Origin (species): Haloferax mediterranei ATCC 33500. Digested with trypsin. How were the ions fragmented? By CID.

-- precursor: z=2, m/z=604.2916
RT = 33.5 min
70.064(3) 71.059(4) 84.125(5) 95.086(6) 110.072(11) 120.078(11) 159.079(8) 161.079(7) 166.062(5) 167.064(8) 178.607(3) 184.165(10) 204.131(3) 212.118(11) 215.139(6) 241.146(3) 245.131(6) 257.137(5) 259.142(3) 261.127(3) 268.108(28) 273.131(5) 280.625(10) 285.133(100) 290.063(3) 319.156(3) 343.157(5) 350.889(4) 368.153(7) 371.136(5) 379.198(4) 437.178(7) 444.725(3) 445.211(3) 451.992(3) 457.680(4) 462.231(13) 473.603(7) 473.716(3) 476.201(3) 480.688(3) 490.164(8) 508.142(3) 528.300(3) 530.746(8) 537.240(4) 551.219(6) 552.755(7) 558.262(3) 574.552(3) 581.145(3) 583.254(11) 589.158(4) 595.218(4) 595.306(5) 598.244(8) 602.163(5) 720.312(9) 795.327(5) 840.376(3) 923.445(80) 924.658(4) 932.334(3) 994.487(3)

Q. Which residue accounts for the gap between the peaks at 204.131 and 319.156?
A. Gap 115.025: aspartate (D), residue mass 115.027.

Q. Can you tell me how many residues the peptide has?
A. Residue count: 11.

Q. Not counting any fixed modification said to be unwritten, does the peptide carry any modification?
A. No, none.

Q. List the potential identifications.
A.
1. FHPFGTTTDGK, probability 85%
2. something unlisted, probability 15%

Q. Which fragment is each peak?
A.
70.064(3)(immonium P) 71.059(4)(unknown) 84.125(5)(unknown) 95.086(6)(unknown) 110.072(11)(immonium H) 120.078(11)(immonium F) 159.079(8)(unknown) 161.079(7)(unknown) 166.062(5)(unknown) 167.064(8)(unknown) 178.607(3)(unknown) 184.165(10)(unknown) 204.131(3)(y2) 212.118(11)(unknown) 215.139(6)(unknown) 241.146(3)(unknown) 245.131(6)(unknown) 257.137(5)(a2) 259.142(3)(unknown) 261.127(3)(y5^2+) 268.108(28)(unknown) 273.131(5)(unknown) 280.625(10)(unknown) 285.133(100)(b2) 290.063(3)(unknown) 319.156(3)(y3) 343.157(5)(unknown) 350.889(4)(unknown) 368.153(7)(unknown) 371.136(5)(unknown) 379.198(4)(unknown) 437.178(7)(unknown) 444.725(3)(unknown) 445.211(3)(b8^2+) 451.992(3)(unknown) 457.680(4)(unknown) 462.231(13)(y9^2+) 473.603(7)(unknown) 473.716(3)(unknown) 476.201(3)(unknown) 480.688(3)(unknown) 490.164(8)(unknown) 508.142(3)(unknown) 528.300(3)(unknown) 530.746(8)(y10^2+) 537.240(4)(unknown) 551.219(6)(unknown) 552.755(7)(unknown) 558.262(3)(unknown) 574.552(3)(unknown) 581.145(3)(unknown) 583.254(11)(unknown) 589.158(4)(unknown) 595.218(4)(unknown) 595.306(5)(unknown) 598.244(8)(unknown) 602.163(5)(unknown) 720.312(9)(unknown) 795.327(5)(unknown) 840.376(3)(unknown) 923.445(80)(y9) 924.658(4)(unknown) 932.334(3)(unknown) 994.487(3)(unknown)

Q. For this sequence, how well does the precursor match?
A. m/z (calc) = 604.2907; error = +1.4 ppm.